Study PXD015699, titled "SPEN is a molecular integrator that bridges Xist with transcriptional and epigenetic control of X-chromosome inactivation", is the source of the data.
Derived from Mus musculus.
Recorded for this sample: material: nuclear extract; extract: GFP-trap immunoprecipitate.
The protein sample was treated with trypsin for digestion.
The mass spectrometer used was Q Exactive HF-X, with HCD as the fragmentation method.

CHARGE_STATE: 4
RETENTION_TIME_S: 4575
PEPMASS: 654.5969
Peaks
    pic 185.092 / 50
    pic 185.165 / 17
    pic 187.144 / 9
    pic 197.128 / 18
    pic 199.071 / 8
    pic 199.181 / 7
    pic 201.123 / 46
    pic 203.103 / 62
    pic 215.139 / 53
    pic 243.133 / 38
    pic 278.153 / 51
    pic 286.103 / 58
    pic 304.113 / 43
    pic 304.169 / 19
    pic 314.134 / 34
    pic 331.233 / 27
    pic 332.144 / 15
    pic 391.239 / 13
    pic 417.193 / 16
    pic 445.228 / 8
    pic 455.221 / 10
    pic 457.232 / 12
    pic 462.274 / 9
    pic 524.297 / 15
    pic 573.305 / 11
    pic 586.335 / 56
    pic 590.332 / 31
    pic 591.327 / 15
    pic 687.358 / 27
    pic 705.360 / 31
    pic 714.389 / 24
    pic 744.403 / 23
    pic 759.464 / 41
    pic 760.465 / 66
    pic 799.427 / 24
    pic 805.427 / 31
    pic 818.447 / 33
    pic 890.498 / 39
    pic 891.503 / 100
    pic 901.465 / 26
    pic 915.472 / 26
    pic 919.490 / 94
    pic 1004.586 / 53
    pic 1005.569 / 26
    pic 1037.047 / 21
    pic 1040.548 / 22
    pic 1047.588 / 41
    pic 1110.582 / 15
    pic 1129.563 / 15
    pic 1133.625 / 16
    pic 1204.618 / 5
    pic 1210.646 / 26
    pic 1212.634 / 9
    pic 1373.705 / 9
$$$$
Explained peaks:
ion	m/z
y2 +MK	278.153
y3 +I	391.239
y4 +A	462.274
y5 +Q	590.332
y6 +D	705.360
y7 +L	818.447
y8 +T	919.490
y9 +K	1047.588
y9++	524.297
y10 +Y	1210.646
y11 +Y	1373.705
y11++	687.358
y15++	915.472
b2 +TT	203.103
b3 +E	332.144
b4 +L	445.228
b8	901.465
b10 +LD	1129.563
y5-NH3	573.305
y19-H2O++	1133.625
b2-H2O	185.092
b3-H2O	314.134
internal-TL-CO	187.144
internal-TL-H2O	197.128
internal-TL	215.139
internal-EL	243.133
internal-DLDI	457.232
Likeliest peptide: TTELVNKDLDIYYKTLDQAIMK
Probability: 99%
Next best: nothing close
Elemental formula: C117H191N27O38S
Monoisotopic mass: 2614.3564 Da
Precursor mass error: +0.8 ppm
Matched intensity: 48%
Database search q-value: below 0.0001
From protein: DNA repair protein RAD50 (Rad50, P70388)
Protein positions: 1113-1134
Taxon: Mus musculus
Order not shown by the fragments: V5-K7, L9-D10, M21-K22
Likely interfering peptide: SSELMSDLIALK, charge 2, m/z 653.85; its peaks: b3 304.113, y3 331.233, y7 759.464, y8 890.498